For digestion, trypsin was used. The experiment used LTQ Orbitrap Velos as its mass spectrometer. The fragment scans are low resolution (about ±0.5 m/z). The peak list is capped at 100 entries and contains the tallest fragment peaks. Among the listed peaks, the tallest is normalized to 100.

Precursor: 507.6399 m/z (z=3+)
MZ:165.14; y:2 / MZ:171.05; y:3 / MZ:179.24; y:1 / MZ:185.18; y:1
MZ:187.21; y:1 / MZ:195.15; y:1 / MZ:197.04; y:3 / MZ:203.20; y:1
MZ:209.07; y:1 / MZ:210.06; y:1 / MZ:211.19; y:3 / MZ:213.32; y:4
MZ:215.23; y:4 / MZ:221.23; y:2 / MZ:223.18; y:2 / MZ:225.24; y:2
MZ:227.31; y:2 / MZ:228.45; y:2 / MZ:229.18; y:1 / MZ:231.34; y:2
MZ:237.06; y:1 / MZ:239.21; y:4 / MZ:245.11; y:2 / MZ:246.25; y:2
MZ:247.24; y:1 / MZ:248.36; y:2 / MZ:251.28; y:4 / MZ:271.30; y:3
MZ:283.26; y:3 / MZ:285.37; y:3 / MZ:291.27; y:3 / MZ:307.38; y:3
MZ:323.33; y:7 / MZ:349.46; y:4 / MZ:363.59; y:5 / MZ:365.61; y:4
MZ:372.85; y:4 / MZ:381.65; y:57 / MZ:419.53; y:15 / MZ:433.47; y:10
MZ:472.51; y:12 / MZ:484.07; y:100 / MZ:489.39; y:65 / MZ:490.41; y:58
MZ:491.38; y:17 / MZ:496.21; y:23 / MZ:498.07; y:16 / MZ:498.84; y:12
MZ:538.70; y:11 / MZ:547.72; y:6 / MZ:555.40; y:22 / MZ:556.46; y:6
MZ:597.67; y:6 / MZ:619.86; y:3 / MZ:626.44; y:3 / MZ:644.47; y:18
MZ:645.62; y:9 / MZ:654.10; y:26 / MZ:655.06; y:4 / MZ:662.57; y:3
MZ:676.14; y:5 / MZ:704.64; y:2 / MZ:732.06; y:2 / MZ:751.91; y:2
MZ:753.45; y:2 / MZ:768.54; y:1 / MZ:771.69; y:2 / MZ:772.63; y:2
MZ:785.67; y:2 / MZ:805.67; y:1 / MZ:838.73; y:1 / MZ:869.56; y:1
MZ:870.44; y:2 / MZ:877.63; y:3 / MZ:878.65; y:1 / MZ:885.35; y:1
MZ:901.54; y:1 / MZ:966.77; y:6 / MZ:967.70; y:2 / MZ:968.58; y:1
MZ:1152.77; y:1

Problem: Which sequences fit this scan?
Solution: LTIVQPPQIVDAVK 0.99

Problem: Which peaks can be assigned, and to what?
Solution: {"215.23": "b2", "484.07": "y9²⁺", "496.21": "b9²⁺", "555.40": "b5", "556.46": "b5 isotope", "597.67": "y11²⁺", "626.44": "y6-H2O", "644.47": "y6", "645.62": "y6 isotope", "654.10": "y12²⁺", "877.63": "b8", "878.65": "b8 isotope", "966.77": "y9", "967.70": "y9 isotope"}

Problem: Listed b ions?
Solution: b2, b5, b8 and b9.

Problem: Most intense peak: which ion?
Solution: At m/z 484.07: y9²⁺, corresponding to the last 9 residues (PPQIVDAVK), charge 2+.

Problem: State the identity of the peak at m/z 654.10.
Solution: The peak at m/z 654.10 is the ion y12²⁺, which here means the last 12 residues (IVQPPQIVDAVK), charge 2+.

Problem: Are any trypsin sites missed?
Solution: No missed sites.